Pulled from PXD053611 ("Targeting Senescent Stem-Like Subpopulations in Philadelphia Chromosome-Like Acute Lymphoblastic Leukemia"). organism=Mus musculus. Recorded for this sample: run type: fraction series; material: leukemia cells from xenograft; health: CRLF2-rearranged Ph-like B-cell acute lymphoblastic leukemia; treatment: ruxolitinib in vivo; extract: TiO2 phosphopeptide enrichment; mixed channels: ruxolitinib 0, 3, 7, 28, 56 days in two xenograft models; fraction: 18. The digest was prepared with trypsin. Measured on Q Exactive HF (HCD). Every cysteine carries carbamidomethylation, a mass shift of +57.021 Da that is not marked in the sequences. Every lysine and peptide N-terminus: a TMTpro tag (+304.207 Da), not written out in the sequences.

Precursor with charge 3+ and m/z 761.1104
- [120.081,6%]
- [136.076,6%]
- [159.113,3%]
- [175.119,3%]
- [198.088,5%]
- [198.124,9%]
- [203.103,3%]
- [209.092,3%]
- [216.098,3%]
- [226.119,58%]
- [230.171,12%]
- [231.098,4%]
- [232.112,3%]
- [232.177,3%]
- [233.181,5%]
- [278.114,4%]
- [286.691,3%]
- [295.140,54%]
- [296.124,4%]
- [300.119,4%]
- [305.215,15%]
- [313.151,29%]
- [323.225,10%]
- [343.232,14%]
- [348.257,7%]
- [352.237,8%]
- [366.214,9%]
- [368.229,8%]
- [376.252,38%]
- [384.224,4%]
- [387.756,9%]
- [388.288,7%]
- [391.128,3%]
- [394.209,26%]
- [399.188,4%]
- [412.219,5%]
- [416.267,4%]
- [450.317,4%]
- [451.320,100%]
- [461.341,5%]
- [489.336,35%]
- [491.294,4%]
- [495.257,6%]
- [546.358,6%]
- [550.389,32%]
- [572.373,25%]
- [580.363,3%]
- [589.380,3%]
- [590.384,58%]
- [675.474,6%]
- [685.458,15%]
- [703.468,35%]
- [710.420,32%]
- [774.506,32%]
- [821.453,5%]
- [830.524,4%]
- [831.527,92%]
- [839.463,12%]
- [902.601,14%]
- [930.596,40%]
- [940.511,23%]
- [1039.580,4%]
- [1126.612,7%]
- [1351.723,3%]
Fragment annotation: 451.320 is y1 | 550.389 is y2 | 710.420 is y3 | 839.463 is y4 | 940.511 is y5 | 1039.580 is y6 | 1126.612 is y7 | 1351.723 is y9 | 376.252 is b1 | 489.336 is b2 | 590.384 is b3 | 703.468 is b4 | 774.506 is b5 | 831.527 is b6 | 930.596 is b7 | 821.453 is y4-18 | 572.373 is b3-18 | 685.458 is b4-18 | 348.257 is a1 | 461.341 is a2 | 675.474 is a4 | 902.601 is a7 | 198.088 is internal QS-18 | 198.124 is internal PQ-28 | 203.103 is internal TE-28 | 216.098 is internal QS | 226.119 is internal PQ | 231.098 is internal TE | 295.140 is internal PQS-18 | 313.151 is internal PQS | 391.128 is internal TEC | 412.219 is internal VPQS | 305.215 is intact tag
Call: AITIAGVPQSVTECVK, near certain, 99%
Mods: only the fixed ones
Monoisotopic mass: 2280.3008 Da
Precursor mass error: +3.7 ppm
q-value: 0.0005